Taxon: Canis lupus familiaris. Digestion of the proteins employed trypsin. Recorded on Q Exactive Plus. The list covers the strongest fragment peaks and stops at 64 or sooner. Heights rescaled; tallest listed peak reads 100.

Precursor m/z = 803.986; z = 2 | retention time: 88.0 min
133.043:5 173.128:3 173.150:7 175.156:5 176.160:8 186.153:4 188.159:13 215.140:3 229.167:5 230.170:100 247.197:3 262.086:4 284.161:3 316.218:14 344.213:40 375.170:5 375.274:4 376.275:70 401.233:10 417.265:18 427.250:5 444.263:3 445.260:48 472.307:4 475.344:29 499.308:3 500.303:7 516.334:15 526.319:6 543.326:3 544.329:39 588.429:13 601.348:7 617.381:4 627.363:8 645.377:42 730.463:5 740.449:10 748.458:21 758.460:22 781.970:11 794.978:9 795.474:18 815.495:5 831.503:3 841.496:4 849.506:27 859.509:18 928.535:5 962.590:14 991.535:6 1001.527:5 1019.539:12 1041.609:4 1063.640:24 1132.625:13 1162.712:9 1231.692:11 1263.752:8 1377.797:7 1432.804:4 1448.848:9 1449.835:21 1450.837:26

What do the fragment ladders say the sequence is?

With m/z 803.986 and charge 2+, the precursor has a neutral mass of 1605.957 Da.

y ladder, starting at 19.018 for water plus a proton, read from the C-terminus:
y1 376.275: +357.257 = K(+229.16)
y2 475.344: +99.069 = V
y3 588.429: +113.085 = L/I
y4 748.458: +160.029 = C(+57.02)
y5 849.506: +101.048 = T
y6 962.590: +113.084 = L/I
y7 1063.640: +101.050 = T
y8 1162.712: +99.072 = V
y9 1263.752: +101.040 = T
Spacing between the final y ion and MH+: 343.21 = N with the terminal +229.16

Take a proton (1.007) as the start and read the b series from the N-terminus:
b1 344.213: +343.206 = N with the terminal +229.16
b2 445.260: +101.047 = T
b3 544.329: +99.069 = V
b4 645.377: +101.048 = T
b5 758.460: +113.083 = L/I
b6 859.509: +101.049 = T
b7 1019.539: +160.030 = C(+57.02)
b8 1132.625: +113.086 = L/I
b9 1231.692: +99.067 = V
Between the last b ion and the whole peptide (MH+ - H2O): 357.26 = K(+229.16)

The peptide matched here is [TMT6plex]-NTVTLTC[Carbamidomethyl]LVK[TMT6plex]; its mass is calculated as 1605.953 Da. Telling L from I takes more than these masses.

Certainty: secure, 99%
Matched peaks:
133.043 → immonium C(cam)
215.140 → int. TL
230.170 → cleaved tag
262.086 → int. TC[Carbamidomethyl]
316.218 → a1
344.213 → b1
375.170 → int. LTC[Carbamidomethyl]
376.275 → y1
417.265 → a2
427.250 → b2-H2O
445.260 → b2
475.344 → y2
516.334 → a3
526.319 → b3-H2O
544.329 → b3
588.429 → y3
617.381 → a4
627.363 → b4-H2O
645.377 → b4
730.463 → a5
740.449 → b5-H2O
748.458 → y4
758.460 → b5
794.978 → prec-H2O++
795.474 → prec-NH3++
831.503 → y5-H2O
841.496 → b6-H2O
849.506 → y5
859.509 → b6
962.590 → y6
1001.527 → b7-H2O
1019.539 → b7
1063.640 → y7
1132.625 → b8
1162.712 → y8
1231.692 → b9
1263.752 → y9